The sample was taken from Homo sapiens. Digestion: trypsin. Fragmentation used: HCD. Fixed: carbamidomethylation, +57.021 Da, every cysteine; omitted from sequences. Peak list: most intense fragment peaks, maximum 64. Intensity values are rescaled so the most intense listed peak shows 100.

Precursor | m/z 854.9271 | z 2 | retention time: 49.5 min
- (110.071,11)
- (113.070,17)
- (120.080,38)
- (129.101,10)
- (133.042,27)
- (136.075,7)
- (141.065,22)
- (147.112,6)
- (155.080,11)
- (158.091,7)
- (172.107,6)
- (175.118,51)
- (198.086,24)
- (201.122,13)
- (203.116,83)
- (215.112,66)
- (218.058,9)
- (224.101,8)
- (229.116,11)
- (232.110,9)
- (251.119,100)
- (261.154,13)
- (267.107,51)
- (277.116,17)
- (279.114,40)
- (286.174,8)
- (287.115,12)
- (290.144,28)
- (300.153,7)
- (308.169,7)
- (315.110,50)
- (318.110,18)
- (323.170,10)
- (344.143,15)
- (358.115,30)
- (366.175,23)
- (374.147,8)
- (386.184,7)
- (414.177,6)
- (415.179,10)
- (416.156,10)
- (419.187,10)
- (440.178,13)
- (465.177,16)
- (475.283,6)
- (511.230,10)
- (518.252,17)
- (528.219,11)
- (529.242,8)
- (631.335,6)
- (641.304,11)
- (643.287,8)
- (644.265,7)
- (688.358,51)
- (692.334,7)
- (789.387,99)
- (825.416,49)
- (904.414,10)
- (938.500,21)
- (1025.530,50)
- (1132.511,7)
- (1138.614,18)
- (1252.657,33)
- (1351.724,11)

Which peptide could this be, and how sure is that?
[Carbamyl]-PGCVNLSLHGIVEDR, probability 99%

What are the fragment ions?
110.071  immonium H
113.070  a1
133.042  immonium C(cam)
141.065  b1
158.091  y1-NH3
175.118  y1
198.086  b2
290.144  y2
308.169  LHG internal
344.143  VED internal
358.115  b3
374.147  CVN internal
419.187  y3
518.252  y4
631.335  y5
688.358  y6
825.416  y7
938.500  y8
1025.530  y9
1138.614  y10
1252.657  y11
1351.724  y12

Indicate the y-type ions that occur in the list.
y1, y2, y3, y4, y5, y6, y7, y8, y9, y10, y11 and y12.

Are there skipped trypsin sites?
The peptide contains none.